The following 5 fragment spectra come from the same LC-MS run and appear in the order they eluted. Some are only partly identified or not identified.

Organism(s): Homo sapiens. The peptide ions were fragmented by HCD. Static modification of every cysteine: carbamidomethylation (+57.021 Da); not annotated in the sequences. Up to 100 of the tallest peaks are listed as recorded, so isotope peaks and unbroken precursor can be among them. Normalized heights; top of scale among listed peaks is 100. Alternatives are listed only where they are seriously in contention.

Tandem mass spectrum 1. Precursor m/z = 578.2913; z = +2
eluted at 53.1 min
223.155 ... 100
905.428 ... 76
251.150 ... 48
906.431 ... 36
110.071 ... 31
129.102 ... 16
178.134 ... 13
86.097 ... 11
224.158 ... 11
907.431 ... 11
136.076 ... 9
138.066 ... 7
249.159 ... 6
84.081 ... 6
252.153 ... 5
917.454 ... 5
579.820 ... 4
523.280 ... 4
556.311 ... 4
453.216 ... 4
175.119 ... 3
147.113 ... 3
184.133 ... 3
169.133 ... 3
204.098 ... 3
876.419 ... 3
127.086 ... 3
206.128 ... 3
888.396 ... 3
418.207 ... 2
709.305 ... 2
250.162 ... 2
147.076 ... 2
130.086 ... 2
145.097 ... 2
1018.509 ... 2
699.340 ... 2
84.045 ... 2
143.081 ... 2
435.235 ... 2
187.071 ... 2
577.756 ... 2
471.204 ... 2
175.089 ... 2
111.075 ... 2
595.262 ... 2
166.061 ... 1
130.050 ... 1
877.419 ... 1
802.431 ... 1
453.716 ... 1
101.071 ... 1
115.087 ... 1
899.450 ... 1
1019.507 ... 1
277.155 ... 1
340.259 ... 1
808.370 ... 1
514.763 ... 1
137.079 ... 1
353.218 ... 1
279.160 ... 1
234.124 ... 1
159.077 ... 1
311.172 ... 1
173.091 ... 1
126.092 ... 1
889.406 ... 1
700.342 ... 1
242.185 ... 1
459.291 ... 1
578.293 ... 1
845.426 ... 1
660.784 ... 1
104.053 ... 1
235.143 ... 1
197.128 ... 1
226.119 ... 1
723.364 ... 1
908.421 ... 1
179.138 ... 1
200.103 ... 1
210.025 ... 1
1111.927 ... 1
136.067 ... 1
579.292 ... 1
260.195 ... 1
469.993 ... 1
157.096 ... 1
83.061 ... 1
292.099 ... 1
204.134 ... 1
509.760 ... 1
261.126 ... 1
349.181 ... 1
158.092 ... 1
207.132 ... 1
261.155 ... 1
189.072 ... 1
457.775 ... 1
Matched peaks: 175.119 -> y(1), 435.235 -> y(3), 595.262 -> y(4), 709.305 -> y(5), 808.370 -> y(6), 905.428 -> y(7), 453.216 -> y(7)^2, 1018.509 -> y(8), 509.760 -> y(8)^2, 251.150 -> b(2), 158.092 -> y(1)-17, 418.207 -> y(3)-17, 888.396 -> y(7)-17, 223.155 -> a(2), 169.133 -> int. PV-28, 197.128 -> int. PV, 311.172 -> int. PVN, 86.097 -> imm. L/I, 110.071 -> imm. H, 136.076 -> imm. Y, 111.075 -> imm. H 13C, 137.079 -> imm. Y 13C, 224.158 -> a(2) 13C, 252.153 -> b(2) 13C, 453.716 -> y(7)^2 13C, 889.406 -> y(7)-17 13C, 906.431 -> y(7) 13C, 907.431 -> y(7) 13C2, 1019.507 -> y(8) 13C
Matches: {"HIPVNCPYR": "high, 99%"}
Bond coverage: 7 of 8
Precursor neutral mass: 1154.568 Da

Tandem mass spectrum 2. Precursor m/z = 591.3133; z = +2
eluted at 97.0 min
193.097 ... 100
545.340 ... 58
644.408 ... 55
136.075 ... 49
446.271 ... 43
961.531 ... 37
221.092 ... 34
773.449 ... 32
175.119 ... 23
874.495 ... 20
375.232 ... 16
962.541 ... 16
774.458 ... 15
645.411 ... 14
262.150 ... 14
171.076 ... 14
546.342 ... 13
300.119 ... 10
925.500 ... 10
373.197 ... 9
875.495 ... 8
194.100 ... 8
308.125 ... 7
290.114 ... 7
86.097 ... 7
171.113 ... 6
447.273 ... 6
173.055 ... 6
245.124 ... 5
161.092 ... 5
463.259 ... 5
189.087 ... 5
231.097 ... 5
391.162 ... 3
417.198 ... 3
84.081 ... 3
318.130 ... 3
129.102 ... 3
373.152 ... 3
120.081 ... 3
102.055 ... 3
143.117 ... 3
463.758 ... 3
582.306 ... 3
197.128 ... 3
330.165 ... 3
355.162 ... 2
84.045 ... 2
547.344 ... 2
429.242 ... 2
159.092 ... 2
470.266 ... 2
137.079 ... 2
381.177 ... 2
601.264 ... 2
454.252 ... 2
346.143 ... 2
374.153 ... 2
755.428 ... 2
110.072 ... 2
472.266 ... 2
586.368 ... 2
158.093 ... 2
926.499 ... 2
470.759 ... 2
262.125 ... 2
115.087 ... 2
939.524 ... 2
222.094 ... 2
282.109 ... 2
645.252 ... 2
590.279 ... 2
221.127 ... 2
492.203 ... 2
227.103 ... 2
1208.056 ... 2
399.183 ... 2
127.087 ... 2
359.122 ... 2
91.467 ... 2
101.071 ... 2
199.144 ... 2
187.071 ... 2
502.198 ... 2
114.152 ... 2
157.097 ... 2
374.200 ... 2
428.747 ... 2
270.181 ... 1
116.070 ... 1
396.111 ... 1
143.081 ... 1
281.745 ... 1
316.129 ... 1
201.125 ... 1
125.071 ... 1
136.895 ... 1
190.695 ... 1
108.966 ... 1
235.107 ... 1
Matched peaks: 175.119 -> y(1), 262.150 -> y(2), 375.232 -> y(3), 446.271 -> y(4), 545.340 -> y(5), 644.408 -> y(6), 773.449 -> y(7), 874.495 -> y(8), 961.531 -> y(9), 221.092 -> b(2), 308.125 -> b(3), 158.093 -> y(1)-17, 245.124 -> y(2)-17, 429.242 -> y(4)-17, 428.747 -> y(8)-18^2, 472.266 -> y(9)-18^2, 290.114 -> b(3)-18, 391.162 -> b(4)-18, 193.097 -> a(2), 582.306 -> parent-18^2, 143.117 -> int. VA-28, 161.092 -> int. ST-28, 171.076 -> int. ST-18, 171.113 -> int. VA, 189.087 -> int. ST, 199.144 -> int. VV, 231.097 -> int. TE, 270.181 -> int. VVA, 300.119 -> int. STE-18, 318.130 -> int. STE, 330.165 -> int. TEV, 417.198 -> int. STEV, 84.045 -> imm. E-18, 86.097 -> imm. L/I, 102.055 -> imm. E, 136.075 -> imm. Y, 137.079 -> imm. Y 13C, 194.100 -> a(2) 13C, 222.094 -> b(2) 13C, 447.273 -> y(4) 13C, 546.342 -> y(5) 13C, 547.344 -> y(5) 13C2, 645.411 -> y(6) 13C, 774.458 -> y(7) 13C, 875.495 -> y(8) 13C, 962.541 -> y(9) 13C
Matches: {"GYSTEVVALSR": "high, 99%"}
Bond coverage: 9 of 10
Precursor neutral mass: 1180.612 Da

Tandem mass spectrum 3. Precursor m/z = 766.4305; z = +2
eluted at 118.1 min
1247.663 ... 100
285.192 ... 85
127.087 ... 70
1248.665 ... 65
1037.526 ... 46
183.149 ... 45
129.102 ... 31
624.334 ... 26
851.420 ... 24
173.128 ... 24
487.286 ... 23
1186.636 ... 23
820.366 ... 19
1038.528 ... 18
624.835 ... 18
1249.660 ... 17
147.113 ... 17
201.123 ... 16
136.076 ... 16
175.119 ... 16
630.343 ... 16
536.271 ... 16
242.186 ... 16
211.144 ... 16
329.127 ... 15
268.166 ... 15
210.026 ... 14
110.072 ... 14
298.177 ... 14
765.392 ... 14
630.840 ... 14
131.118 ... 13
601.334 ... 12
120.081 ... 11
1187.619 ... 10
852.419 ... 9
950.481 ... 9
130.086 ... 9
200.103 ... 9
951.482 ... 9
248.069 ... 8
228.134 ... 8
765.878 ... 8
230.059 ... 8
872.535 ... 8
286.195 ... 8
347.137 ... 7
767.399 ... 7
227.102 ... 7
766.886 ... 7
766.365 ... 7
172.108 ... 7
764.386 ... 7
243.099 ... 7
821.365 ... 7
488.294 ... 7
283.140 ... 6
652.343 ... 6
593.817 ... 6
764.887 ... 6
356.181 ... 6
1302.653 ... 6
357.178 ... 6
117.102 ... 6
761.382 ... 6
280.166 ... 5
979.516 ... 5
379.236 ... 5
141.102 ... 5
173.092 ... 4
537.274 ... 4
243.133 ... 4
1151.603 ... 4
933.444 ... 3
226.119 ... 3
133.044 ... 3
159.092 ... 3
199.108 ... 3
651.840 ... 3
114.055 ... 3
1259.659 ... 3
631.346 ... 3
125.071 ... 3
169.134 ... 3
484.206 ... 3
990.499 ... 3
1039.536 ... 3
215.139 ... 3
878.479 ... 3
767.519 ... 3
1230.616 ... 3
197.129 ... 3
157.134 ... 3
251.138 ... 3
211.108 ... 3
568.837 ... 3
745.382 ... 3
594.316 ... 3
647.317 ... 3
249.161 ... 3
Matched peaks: 147.113 -> y(1), 487.286 -> y(5), 601.334 -> y(6), 764.386 -> y(7), 851.420 -> y(8), 950.481 -> y(9), 1037.526 -> y(10), 1247.663 -> y(12), 624.334 -> y(12)^2, 285.192 -> b(2), 130.086 -> y(1)-17, 201.123 -> y(2)-17, 1230.616 -> y(12)-17, 268.166 -> b(2)-17, 129.102 -> a(1), 173.092 -> int. AT, 183.149 -> int. PI-28, 211.144 -> int. PI, 280.166 -> int. PIS-18, 283.140 -> int. NPA, 298.177 -> int. PIS, 136.076 -> imm. Y, 286.195 -> b(2) 13C, 488.294 -> y(5) 13C, 624.835 -> y(12)^2 13C, 852.419 -> y(8) 13C, 951.482 -> y(9) 13C, 1038.528 -> y(10) 13C, 1039.536 -> y(10) 13C2, 1248.665 -> y(12) 13C, 1249.660 -> y(12) 13C2
Matches: {"(carb)-LKPISVSYNPATAK": "high, 98%"}
Bond coverage: 8 of 13
Precursor neutral mass: 1530.846 Da

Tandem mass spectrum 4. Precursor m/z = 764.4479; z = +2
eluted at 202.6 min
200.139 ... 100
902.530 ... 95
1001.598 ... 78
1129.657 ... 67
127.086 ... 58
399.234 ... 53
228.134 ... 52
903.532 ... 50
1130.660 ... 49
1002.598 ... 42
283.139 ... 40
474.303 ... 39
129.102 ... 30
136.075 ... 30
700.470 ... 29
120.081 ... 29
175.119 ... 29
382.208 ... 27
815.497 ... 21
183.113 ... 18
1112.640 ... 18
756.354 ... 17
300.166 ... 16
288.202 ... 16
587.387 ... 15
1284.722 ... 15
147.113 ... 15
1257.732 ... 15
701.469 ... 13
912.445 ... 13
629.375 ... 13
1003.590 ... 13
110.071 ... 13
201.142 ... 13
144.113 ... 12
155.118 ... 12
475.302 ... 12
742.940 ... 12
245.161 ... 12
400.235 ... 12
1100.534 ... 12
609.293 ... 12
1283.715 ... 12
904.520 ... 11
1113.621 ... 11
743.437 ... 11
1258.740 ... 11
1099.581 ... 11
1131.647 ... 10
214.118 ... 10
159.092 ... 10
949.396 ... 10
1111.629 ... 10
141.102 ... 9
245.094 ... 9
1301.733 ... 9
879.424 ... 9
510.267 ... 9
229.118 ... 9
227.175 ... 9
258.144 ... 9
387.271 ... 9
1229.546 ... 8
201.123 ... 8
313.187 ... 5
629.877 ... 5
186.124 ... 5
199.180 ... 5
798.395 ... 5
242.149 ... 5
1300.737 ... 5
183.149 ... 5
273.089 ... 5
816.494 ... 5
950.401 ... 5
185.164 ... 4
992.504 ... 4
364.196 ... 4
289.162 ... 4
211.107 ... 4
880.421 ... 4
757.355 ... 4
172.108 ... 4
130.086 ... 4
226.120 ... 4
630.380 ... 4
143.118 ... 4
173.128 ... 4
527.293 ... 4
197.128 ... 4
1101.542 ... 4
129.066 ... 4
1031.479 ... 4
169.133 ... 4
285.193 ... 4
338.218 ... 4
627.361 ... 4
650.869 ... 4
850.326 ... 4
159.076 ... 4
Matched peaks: 175.119 -> y(1), 288.202 -> y(2), 387.271 -> y(3), 474.303 -> y(4), 587.387 -> y(5), 700.470 -> y(6), 815.497 -> y(7), 902.530 -> y(8), 1001.598 -> y(9), 1129.657 -> y(10), 629.375 -> y(11)^2, 399.234 -> b(3), 527.293 -> b(4), 1112.640 -> y(10)-17, 382.208 -> b(3)-17, 510.267 -> b(4)-17, 400.235 -> b(3) 13C, 475.302 -> y(4) 13C, 629.877 -> y(11)^2 13C, 630.380 -> y(11)^2 13C2, 701.469 -> y(6) 13C, 816.494 -> y(7) 13C, 903.532 -> y(8) 13C, 1002.598 -> y(9) 13C, 1130.660 -> y(10) 13C
Matches: {"(carb)-NIKQVSDLISVLR": "medium, 80%", "NIK(carb)QVSDLISVLR": "very low, 20%"}
Precursor neutral mass: 1526.881 Da

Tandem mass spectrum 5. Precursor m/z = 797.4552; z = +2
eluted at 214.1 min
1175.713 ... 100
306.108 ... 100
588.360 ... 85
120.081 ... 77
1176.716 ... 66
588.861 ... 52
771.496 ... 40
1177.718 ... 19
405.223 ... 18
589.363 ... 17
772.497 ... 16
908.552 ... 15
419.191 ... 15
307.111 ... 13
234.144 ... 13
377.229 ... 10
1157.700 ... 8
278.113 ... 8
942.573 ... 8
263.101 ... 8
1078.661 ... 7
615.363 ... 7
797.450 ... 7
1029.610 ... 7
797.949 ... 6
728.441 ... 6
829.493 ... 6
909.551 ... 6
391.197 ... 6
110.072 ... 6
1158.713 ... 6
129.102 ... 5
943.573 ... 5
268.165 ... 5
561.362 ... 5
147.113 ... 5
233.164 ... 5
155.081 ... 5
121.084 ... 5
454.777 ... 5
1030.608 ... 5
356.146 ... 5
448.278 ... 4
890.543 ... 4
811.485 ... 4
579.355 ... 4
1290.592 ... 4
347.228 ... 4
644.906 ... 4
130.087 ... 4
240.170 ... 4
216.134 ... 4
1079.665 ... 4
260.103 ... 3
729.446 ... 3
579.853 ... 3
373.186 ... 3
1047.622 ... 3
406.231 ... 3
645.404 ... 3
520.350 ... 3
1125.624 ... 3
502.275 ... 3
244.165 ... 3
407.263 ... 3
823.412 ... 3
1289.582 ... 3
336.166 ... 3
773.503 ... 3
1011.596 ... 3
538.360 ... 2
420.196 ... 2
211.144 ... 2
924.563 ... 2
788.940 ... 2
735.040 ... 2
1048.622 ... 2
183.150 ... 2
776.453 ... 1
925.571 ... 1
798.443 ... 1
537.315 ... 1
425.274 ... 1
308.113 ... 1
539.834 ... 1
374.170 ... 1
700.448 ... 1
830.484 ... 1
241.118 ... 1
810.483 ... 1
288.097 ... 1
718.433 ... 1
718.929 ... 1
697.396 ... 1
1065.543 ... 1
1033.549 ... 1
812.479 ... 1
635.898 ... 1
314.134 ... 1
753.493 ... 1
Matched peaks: 147.113 -> y(1), 234.144 -> y(2), 347.228 -> y(3), 448.278 -> y(4), 561.362 -> y(5), 771.496 -> y(7), 908.552 -> y(8), 454.777 -> y(8)^2, 1078.661 -> y(10), 539.834 -> y(10)^2, 1175.713 -> y(11), 588.360 -> y(11)^2, 644.906 -> y(12)^2, 718.433 -> y(13)^2, 306.108 -> b(2), 419.191 -> b(3), 823.412 -> b(7), 1033.549 -> b(9), 129.102 -> y(1)-18, 130.087 -> y(1)-17, 216.134 -> y(2)-18, 753.493 -> y(7)-18, 890.543 -> y(8)-18, 1157.700 -> y(11)-18, 579.355 -> y(11)-18^2, 635.898 -> y(12)-18^2, 288.097 -> b(2)-18, 278.113 -> a(2), 391.197 -> a(3), 788.940 -> parent-17^2, 797.450 -> parent^2, 155.081 -> int. PG, 183.150 -> int. IP-28, 211.144 -> int. IP, 268.165 -> int. IPG, 405.223 -> int. PGLH, 425.274 -> int. PILT, 502.275 -> int. PGLHP, 538.360 -> int. PILTL, 615.363 -> int. PGLHPI, 110.072 -> imm. H, 120.081 -> imm. F, 121.084 -> imm. F 13C, 307.111 -> b(2) 13C, 308.113 -> b(2) 13C2, 420.196 -> b(3) 13C, 579.853 -> y(11)-18^2 13C, 588.861 -> y(11)^2 13C, 589.363 -> y(11)^2 13C2, 645.404 -> y(12)^2 13C, 718.929 -> y(13)^2 13C, 772.497 -> y(7) 13C, 773.503 -> y(7) 13C2, 797.949 -> parent^2 13C, 798.443 -> parent^2 13C2, 909.551 -> y(8) 13C, 1079.665 -> y(10) 13C, 1158.713 -> y(11)-18 13C, 1176.716 -> y(11) 13C, 1177.718 -> y(11) 13C2
Matches: {"(carb)-DFIPGLHPILTLSK": "high, 99%"}
Bond coverage: 11 of 13
Precursor neutral mass: 1592.896 Da